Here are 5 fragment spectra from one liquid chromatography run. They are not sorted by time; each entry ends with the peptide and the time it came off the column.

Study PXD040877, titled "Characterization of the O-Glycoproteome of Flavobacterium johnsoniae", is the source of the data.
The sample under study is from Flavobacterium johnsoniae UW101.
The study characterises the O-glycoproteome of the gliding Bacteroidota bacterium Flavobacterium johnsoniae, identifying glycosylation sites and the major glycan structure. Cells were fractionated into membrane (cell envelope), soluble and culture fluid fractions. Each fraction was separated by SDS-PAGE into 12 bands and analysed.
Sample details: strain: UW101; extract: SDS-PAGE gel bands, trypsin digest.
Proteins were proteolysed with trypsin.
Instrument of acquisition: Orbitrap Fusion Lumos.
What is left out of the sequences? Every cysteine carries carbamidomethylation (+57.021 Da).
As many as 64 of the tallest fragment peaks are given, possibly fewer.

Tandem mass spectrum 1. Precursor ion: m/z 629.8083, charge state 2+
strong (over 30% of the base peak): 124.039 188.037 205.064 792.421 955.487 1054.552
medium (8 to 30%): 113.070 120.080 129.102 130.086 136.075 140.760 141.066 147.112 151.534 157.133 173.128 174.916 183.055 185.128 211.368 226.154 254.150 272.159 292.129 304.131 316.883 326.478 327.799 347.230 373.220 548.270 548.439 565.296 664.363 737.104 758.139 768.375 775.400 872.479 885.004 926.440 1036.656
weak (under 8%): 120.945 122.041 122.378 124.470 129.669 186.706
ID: GM(+15.99)VYQVW(+31.99)SLK [probable, 90%]
Assigned peaks: 129.102 = y1-H2O | 130.086 = y1-NH3 | 136.075 = imm. Y | 141.066 = b2-CH4SO | 147.112 = y1 | 205.064 = b2 | 292.129 = internal-YQ | 304.131 = b3 | 347.230 = y3 | 548.270 = y4-NH3 | 565.296 = y4 | 664.363 = y5 | 775.400 = y6-NH3 | 792.421 = y6 | 955.487 = y7 | 1054.552 = y8
Eluted at 36.1 min

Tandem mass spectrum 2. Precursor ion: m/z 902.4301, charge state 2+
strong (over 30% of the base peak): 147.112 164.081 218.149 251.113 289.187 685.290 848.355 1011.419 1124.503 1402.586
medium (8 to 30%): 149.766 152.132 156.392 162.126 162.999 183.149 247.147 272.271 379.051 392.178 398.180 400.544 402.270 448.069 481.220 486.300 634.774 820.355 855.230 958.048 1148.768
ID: (+26.02)-HSFTADYYLYDIAAK [probable, 85%] or other [outside chance, 15%]
Assigned peaks: 147.112 = y1 | 164.081 = b1 | 218.149 = y2 | 251.113 = b2 | 289.187 = y3 | 392.178 = internal-LYD | 398.180 = b3 | 402.270 = y4 | 481.220 = b4-H2O | 685.290 = b6 | 820.355 = a7 | 848.355 = b7 | 1011.419 = b8 | 1124.503 = b9 | 1402.586 = b11
Eluted at 46.3 min

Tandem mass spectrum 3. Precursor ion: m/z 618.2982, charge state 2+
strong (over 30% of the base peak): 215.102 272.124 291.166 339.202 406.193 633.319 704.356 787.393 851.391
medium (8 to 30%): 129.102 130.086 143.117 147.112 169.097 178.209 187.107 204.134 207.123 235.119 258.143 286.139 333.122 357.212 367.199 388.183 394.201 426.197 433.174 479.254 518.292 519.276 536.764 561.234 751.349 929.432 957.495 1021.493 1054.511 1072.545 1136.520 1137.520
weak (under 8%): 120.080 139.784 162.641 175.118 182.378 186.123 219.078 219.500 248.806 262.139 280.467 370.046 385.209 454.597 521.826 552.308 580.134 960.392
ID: VDGLM(+15.99)ANLN(+0.98)SGK [secure, 98%]
Assigned peaks: 129.102 = y1-H2O | 130.086 = y1-NH3 | 147.112 = y1 | 186.123 = y2-H2O | 187.107 = a2 | 204.134 = y2 | 215.102 = b2 | 219.078 = internal-M(+15.99)A | 272.124 = b3 | 286.139 = internal-DGL | 291.166 = y3 | 333.122 = internal-M(+15.99)AN | 357.212 = a4 | 367.199 = b4-H2O | 385.209 = b4 | 388.183 = y4-H2O | 394.201 = y8-CH4SO 2+ | 406.193 = y4 | 426.197 = y8 2+ | 433.174 = internal-DGLM(+15.99) | 519.276 = y5 | 633.319 = y6 | 704.356 = y7 | 787.393 = y8-CH4SO | 851.391 = y8 | 957.495 = y10-CH4SO | 1021.493 = y10 | 1136.520 = y11 | 1137.520 = y11 13C
Eluted at 30.0 min

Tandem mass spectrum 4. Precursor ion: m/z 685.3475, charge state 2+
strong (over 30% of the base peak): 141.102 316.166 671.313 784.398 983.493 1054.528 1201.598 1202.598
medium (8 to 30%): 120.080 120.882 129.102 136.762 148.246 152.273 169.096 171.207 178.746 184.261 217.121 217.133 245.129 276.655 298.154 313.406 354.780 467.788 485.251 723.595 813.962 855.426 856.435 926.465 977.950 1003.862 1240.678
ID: APFAGAAIGEYFR [secure, 99%]
Assigned peaks: 120.080 = imm. F | 141.102 = a2 | 169.096 = b2 | 217.133 = internal-PF-CO | 245.129 = internal-PF | 298.154 = b3-H2O | 316.166 = b3 | 485.251 = y3 | 671.313 = y5 | 784.398 = y6 | 855.426 = y7 | 926.465 = y8 | 983.493 = y9 | 1054.528 = y10 | 1201.598 = y11 | 1202.598 = y11 13C
Eluted at 43.5 min

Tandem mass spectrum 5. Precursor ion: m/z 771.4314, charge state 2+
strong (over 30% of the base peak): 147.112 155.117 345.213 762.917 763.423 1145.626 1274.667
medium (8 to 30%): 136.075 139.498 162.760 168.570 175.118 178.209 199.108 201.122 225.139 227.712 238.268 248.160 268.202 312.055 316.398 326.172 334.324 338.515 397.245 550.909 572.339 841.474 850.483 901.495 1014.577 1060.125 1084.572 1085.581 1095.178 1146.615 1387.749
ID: (+26.02)-KLEMLSLEGGLPTK [probable, 90%]
Assigned peaks: 147.112 = y1 | 155.117 = b1 | 199.108 = internal-PT | 201.122 = internal-LS | 248.160 = y2 | 268.202 = b2 | 345.213 = y3 | 397.245 = b3 | 572.339 = y6 | 762.917 = p-NH3 2+ | 763.423 = p-NH3 2+ 13C | 841.474 = b7 | 901.495 = y9 | 1014.577 = y10 | 1084.572 = b10 | 1085.581 = b10 13C | 1145.626 = y11 | 1274.667 = y12 | 1387.749 = y13
Eluted at 44.6 min